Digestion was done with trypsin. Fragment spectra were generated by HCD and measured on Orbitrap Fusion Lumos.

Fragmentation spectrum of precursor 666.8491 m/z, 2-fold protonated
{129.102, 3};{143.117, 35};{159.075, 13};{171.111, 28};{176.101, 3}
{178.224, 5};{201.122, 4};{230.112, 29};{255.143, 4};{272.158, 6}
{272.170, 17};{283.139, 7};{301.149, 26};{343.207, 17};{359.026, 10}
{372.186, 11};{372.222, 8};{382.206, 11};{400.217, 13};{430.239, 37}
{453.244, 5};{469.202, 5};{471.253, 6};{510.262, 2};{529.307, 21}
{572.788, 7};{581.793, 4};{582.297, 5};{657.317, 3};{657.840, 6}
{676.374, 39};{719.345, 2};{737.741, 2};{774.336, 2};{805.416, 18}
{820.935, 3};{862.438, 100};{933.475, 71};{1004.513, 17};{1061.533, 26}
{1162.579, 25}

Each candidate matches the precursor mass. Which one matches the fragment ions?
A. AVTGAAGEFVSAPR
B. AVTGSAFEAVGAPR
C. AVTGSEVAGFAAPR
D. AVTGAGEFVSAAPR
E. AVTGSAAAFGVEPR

Answer A: AVTGAAGEFVSAPR. Totals of matched b and y ions: 16 for A, 9 for B, 8 for C, 10 for D and 7 for E.

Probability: 0.99
Explained peaks: [(862.44, "y8"), (933.48, "y9"), (676.37, "y6"), (430.24, "y4"), (143.12, "a2"), (230.11, "int(TGA)"), (171.11, "b2"), (301.15, "int(TGAA)"), (1162.58, "y12"), (529.31, "y5"), (805.42, "y7"), (272.17, "y2"), (1004.51, "y10"), (343.21, "y3"), (159.08, "int(TG)"), (400.22, "b5"), (382.21, "b5-H2O"), (372.22, "a5"), (572.79, "y12-H2O++"), (657.84, "parent-H2O++"), (272.16, "b3"), (471.25, "b6"), (582.30, "y12++ 13C"), (453.24, "b6-H2O"), (255.14, "y2-NH3"), (581.79, "y12++"), (201.12, "int(VT)"), (657.32, "b8"), (510.26, "b7-H2O")]